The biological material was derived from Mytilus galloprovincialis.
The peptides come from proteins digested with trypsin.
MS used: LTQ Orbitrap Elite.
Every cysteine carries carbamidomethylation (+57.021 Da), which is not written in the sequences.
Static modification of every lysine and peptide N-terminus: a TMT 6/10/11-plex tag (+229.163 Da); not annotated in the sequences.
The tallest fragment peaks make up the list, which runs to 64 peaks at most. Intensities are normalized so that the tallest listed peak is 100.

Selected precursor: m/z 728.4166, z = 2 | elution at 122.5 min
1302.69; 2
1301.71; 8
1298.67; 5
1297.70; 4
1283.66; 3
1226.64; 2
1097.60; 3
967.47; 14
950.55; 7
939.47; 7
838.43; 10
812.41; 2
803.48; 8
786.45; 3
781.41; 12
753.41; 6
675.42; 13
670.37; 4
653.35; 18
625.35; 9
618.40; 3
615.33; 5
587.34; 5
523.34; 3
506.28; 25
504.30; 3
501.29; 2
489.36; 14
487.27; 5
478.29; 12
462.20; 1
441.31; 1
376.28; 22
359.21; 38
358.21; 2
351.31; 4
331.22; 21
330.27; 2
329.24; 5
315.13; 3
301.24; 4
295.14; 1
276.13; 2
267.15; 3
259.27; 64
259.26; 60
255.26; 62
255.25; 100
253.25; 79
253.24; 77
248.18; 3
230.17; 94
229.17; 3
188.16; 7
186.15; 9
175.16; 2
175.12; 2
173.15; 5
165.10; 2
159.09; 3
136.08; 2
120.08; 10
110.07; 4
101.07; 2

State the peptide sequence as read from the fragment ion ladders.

For the precursor at m/z 728.4166 in charge state 2+, the neutral mass is 1454.819 Da.

y ladder from the C-terminus, baseline water + proton = 19.018:
y1 376.28: +357.26 = K(+229.16)
y2 489.36: +113.08 = L/I
y3 618.40: +129.04 = E
y4 675.42: +57.02 = G
y5 803.48: +128.06 = Q
y6 950.55: +147.07 = F
From the last y ion to the whole peptide (MH+): 505.28 = a gap that fits E + F, after taking off the terminal +229.16 (order open)

Stepping through the b ions from the N-terminus, beginning from a proton (1.007):
b1 359.21: +358.20 = E with the terminal +229.16
b2 506.28: +147.07 = F
b3 653.35: +147.07 = F
b4 781.41: +128.06 = Q
b5 838.43: +57.02 = G
b6 967.47: +129.04 = E
From the last b ion to the whole peptide (MH+ - H2O): 470.35 = a gap that fits K(+229.16) + L/I (order open)

Peptide: EFFQGELK | calculated mass: 1454.818 Da. Note that the steps do not separate L from I.

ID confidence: high, 99%
Ion assignments:
- imm Q, 101.07
- imm F, 120.08
- tag ion, 230.17
- int QGE, 315.13
- a(1), 331.22
- b(1), 359.21
- y(1), 376.28
- int FQGE, 462.20
- a(2), 478.29
- y(2), 489.36
- b(2), 506.28
- y(3), 618.40
- a(3), 625.35
- b(3), 653.35
- y(4), 675.42
- a(4), 753.41
- b(4), 781.41
- y(5)-NH3, 786.45
- y(5), 803.48
- b(5), 838.43
- a(6), 939.47
- y(6), 950.55
- b(6), 967.47